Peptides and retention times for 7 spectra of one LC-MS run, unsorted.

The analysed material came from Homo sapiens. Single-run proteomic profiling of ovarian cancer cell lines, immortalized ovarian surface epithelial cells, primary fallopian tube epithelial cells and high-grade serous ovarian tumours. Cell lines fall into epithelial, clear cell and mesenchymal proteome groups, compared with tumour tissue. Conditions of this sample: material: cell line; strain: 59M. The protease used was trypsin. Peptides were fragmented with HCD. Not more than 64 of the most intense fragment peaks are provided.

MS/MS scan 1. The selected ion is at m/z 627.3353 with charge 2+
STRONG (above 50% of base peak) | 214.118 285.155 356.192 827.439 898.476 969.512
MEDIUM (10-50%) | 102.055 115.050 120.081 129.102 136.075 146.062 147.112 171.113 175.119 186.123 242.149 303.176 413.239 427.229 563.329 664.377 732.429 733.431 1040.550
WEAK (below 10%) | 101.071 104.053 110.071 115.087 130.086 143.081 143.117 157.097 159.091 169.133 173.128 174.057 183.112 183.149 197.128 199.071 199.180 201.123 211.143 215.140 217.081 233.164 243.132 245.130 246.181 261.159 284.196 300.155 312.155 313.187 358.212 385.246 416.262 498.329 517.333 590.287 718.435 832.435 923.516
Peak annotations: 175.119 = y1, 303.176 = y2, 416.262 = y3, 563.329 = y4, 664.377 = y5, 827.439 = y6, 898.476 = y7, 969.512 = y8, 1040.550 = y9, 115.050 = b1, 214.118 = b2, 285.155 = b3, 356.192 = b4, 427.229 = b5, 590.287 = b6, 186.123 = a2, 115.087 = internal-AA-CO, 143.081 = internal-AA, 143.117 = internal-VA-CO, 171.113 = internal-VA, 233.164 = internal-FL-CO, 242.149 = internal-LQ, 261.159 = internal-FL, 313.187 = internal-VAAA, 101.071 = imm. Q, 120.081 = imm. F, 136.075 = imm. Y
Hits:
1. [Carbamyl]-AVAAAYTFLQR, 0.99
Recorded at 235.2 min

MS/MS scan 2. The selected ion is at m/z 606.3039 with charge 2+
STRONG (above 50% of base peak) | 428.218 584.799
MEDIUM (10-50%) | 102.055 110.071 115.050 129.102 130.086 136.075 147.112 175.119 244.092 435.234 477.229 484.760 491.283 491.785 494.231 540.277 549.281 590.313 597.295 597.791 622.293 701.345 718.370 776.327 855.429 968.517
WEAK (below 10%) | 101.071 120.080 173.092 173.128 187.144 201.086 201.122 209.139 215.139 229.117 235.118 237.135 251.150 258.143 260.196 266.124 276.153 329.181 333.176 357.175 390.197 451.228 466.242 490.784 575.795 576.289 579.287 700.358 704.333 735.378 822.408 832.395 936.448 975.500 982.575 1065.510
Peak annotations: 147.112 = y1, 276.153 = y2, 333.176 = y3, 390.197 = y4, 477.229 = y5, 590.313 = y6, 718.370 = y7, 855.429 = y8, 428.218 = y8++, 968.517 = y9, 484.760 = y9++, 549.281 = y10++, 115.050 = b1, 244.092 = b2, 357.175 = b3, 494.231 = b4, 622.293 = b5, 735.378 = b6, 822.408 = b7, 936.448 = b9, 129.102 = y1-H2O, 130.086 = y1-NH3, 258.143 = y2-H2O, 700.358 = y7-H2O, 701.345 = y7-NH3, 540.277 = y10-H2O++, 329.181 = a3, 466.242 = a4, 597.295 = prec-H2O++, 597.791 = prec-NH3++, 173.128 = internal-LS-CO, 201.122 = internal-LS, 251.150 = internal-LH, 266.124 = internal-HQ, 101.071 = imm. Q, 102.055 = imm. E, 110.071 = imm. H
Hits:
1. [Carbamyl]-AELHQLSGGEK, 0.99
Recorded at 75.6 min

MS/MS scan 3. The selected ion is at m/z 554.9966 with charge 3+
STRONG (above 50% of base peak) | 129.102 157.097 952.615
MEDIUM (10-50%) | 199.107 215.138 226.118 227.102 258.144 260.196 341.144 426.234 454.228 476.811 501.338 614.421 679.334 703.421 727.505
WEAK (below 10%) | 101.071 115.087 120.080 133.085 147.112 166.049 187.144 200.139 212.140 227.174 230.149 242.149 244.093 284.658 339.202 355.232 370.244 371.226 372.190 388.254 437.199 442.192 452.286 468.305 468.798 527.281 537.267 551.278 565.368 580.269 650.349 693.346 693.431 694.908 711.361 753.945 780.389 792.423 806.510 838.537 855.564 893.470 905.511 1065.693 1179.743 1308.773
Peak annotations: 147.112 = y1, 260.196 = y2, 388.254 = y3, 501.338 = y4, 614.421 = y5, 727.505 = y6, 855.564 = y7, 952.615 = y8, 476.811 = y8++, 1065.693 = y9, 1179.743 = y10, 1308.773 = y11, 703.421 = y12++, 753.945 = y13++, 157.097 = b1, 258.144 = b2, 711.361 = b6, 370.244 = y3-H2O, 371.226 = y3-NH3, 838.537 = y7-NH3, 694.908 = y12-NH3++, 580.269 = b5-H2O, 129.102 = a1, 230.149 = a2, 199.107 = internal-TP, 226.118 = internal-PQ, 227.102 = internal-PE, 227.174 = internal-IL, 242.149 = internal-QI, 244.093 = internal-EN, 339.202 = internal-LPQ, 341.144 = internal-PEN, 355.232 = internal-QIL, 442.192 = internal-TPEN, 452.286 = internal-LPQI, 454.228 = internal-PENL, 551.278 = internal-PENLP, 565.368 = internal-PQILL, 679.334 = internal-PENLPQ, 693.431 = internal-PQILLQ, 101.071 = imm. Q
Hits:
1. [Carbamyl]-ITPENLPQILLQLK, 0.99
Recorded at 252.7 min

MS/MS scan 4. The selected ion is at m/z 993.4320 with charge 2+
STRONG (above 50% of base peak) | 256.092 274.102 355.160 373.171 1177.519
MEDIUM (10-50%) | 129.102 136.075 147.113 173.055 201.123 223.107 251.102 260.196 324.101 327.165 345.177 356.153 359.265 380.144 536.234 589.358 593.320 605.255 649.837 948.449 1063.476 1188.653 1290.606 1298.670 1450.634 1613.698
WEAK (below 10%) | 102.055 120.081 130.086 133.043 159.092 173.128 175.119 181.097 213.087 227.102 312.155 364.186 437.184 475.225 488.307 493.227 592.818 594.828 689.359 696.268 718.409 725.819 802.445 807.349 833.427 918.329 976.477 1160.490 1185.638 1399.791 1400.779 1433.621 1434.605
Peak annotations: 147.113 = y1, 260.196 = y2, 359.265 = y3, 488.307 = y4, 589.358 = y5, 833.427 = y7, 948.449 = y8, 1063.476 = y9, 1177.519 = y10, 1290.606 = y11, 1450.634 = y12, 725.819 = y12++, 1613.698 = y13, 807.349 = y13++, 173.055 = b1, 274.102 = b2, 373.171 = b3, 536.234 = b4, 696.268 = b5, 129.102 = y1-H2O, 130.086 = y1-NH3, 1160.490 = y10-NH3, 256.092 = b2-H2O, 355.160 = b3-H2O, 345.177 = a3, 173.128 = internal-TV-CO, 201.123 = internal-TV, 324.101 = internal-YC[Carbamidomethyl], 364.186 = internal-TVY, 437.184 = internal-YC[Carbamidomethyl]L, 102.055 = imm. E, 133.043 = imm. C(cam), 136.075 = imm. Y
Hits:
1. [Carbamyl]-ETVYC[Carbamidomethyl]LNDDDETEVLK, 0.99
Recorded at 187.2 min

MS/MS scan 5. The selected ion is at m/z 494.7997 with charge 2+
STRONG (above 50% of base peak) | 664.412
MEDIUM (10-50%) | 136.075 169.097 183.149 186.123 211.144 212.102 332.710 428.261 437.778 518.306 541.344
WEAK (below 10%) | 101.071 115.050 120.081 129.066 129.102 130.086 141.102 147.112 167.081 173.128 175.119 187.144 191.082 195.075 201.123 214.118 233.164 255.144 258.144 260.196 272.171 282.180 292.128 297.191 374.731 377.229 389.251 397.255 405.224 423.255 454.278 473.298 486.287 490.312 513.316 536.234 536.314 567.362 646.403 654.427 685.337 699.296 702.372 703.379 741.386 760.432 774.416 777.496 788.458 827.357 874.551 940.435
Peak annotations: 147.112 = y1, 260.196 = y2, 397.255 = y3, 454.278 = y4, 567.362 = y5, 664.412 = y6, 332.710 = y6++, 777.496 = y7, 389.251 = y7++, 874.551 = y8, 437.778 = y8++, 115.050 = b1, 212.102 = b2, 129.102 = y1-H2O, 130.086 = y1-NH3, 297.191 = a3, 486.287 = prec-NH3++, 183.149 = internal-PL-CO, 211.144 = internal-PL, 405.224 = internal-PLGH, 518.306 = internal-PLGHI
Hits:
1. [Carbamyl]-APLPLGHIK, 0.99
Recorded at 147.0 min

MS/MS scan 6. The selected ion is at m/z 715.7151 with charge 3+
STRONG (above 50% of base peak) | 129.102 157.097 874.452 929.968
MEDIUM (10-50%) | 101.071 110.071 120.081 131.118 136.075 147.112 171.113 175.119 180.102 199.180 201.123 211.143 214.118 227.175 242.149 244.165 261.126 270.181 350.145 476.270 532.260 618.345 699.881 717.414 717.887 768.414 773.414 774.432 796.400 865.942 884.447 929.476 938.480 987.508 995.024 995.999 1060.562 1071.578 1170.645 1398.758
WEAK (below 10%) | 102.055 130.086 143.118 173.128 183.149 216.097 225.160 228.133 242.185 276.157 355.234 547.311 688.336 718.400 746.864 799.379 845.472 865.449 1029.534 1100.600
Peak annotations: 147.112 = y1, 276.157 = y2, 476.270 = y4, 547.311 = y5, 618.345 = y6, 717.414 = y7, 845.472 = y8, 1060.562 = y10, 1398.758 = y13, 699.881 = y13++, 768.414 = y14++, 874.452 = y16++, 938.480 = y17++, 995.024 = y18++, 157.097 = b1, 270.181 = b2, 130.086 = y1-NH3, 865.449 = y16-H2O++, 865.942 = y16-NH3++, 929.476 = y17-H2O++, 929.968 = y17-NH3++, 129.102 = a1, 242.185 = a2, 143.118 = internal-VA-CO, 171.113 = internal-VA, 173.128 = internal-IS-CO, 201.123 = internal-IS, 216.097 = internal-SQ, 228.133 = internal-QV, 242.149 = internal-IQ, 350.145 = internal-PDH, 688.336 = internal-PDHPQI, 101.071 = imm. Q, 102.055 = imm. E, 110.071 = imm. H
Hits:
1. [Carbamyl]-LIQPDHPQISQQVAASLEK, 0.99
Recorded at 199.6 min

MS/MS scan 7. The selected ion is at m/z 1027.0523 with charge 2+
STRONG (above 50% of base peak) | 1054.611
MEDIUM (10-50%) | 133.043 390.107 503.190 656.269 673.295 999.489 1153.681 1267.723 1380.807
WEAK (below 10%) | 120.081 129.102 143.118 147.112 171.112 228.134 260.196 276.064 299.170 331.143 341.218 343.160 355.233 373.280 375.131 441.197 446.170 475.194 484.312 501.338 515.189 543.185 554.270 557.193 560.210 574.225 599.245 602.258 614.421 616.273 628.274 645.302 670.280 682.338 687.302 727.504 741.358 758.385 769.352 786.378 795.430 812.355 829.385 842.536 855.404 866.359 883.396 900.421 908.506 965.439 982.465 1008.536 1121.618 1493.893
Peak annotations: 147.112 = y1, 260.196 = y2, 373.280 = y3, 501.338 = y4, 614.421 = y5, 727.504 = y6, 842.536 = y7, 1054.611 = y9, 1153.681 = y10, 1267.723 = y11, 1380.807 = y12, 1493.893 = y13, 171.112 = b2, 331.143 = b3, 446.170 = b4, 560.210 = b5, 673.295 = b6, 786.378 = b7, 900.421 = b8, 999.489 = b9, 129.102 = y1-H2O, 484.312 = y4-NH3, 543.185 = b5-NH3, 656.269 = b6-NH3, 769.352 = b7-NH3, 883.396 = b8-NH3, 982.465 = b9-NH3, 143.118 = a2, 645.302 = a6, 758.385 = a7, 228.134 = internal-NL, 276.064 = internal-C[Carbamidomethyl]D, 341.218 = internal-NLL, 343.160 = internal-DNL, 355.233 = internal-ILQ, 375.131 = internal-VC[Carbamidomethyl]D, 390.107 = internal-C[Carbamidomethyl]DN, 441.197 = internal-PDDI, 503.190 = internal-C[Carbamidomethyl]DNL, 682.338 = internal-PDDILQ, 133.043 = imm. C(cam)
Hits:
1. AVC[Carbamidomethyl]DNLLNVPDDILQLLK, 0.99
Recorded at 252.4 min